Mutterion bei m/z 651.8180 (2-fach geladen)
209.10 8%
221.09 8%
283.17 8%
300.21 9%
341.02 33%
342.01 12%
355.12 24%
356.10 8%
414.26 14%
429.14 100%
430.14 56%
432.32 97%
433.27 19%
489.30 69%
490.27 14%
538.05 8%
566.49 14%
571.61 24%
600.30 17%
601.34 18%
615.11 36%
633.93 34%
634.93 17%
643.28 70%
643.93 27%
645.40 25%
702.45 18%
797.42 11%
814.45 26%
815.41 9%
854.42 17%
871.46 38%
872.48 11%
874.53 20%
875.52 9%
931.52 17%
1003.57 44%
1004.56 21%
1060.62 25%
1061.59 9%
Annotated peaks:
283.17  b_2-NH3+
300.21  b_2+
414.26  y_4-H2O+
429.14  b_3+
432.32  y_4+
433.27  y_4+ 13C
566.49  y_10++
643.28  precursor-H2O++
645.40  y_6+
854.42  b_7-NH3+
871.46  b_7+
872.48  b_7+ 13C
874.53  y_8+
875.52  y_8+ 13C
1003.57  y_9+
1004.56  y_9+ 13C
Peptide: (+57.02)-NKENDNVPSTK
Estimated probability: 85%
Alternatives: n/a
Modified residues: carbamidomethylation on the N-terminus
Molecular formula: C52H87N17O22
Calculated monoisotopic mass: 1301.6212 Da
Precursor mass error: +0.2 ppm
Bond coverage: 5 of 10
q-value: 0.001
From protein: Transcription regulatory protein SNF12 (SNF12, P53628)
Species: Saccharomyces cerevisiae
Residues the ladder does not order: N4-D5, N6-V7, P8-K11

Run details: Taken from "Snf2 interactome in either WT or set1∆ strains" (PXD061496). Species of origin: Saccharomyces cerevisiae. Experimental condition: material: Snf2-GFP affinity purification; extract: GFP nanobody pull-down, in-gel trypsin digest. Protein cleavage by trypsin. MS used: Orbitrap Fusion. Fragment masses are of low resolution, good to about 0.5 m/z.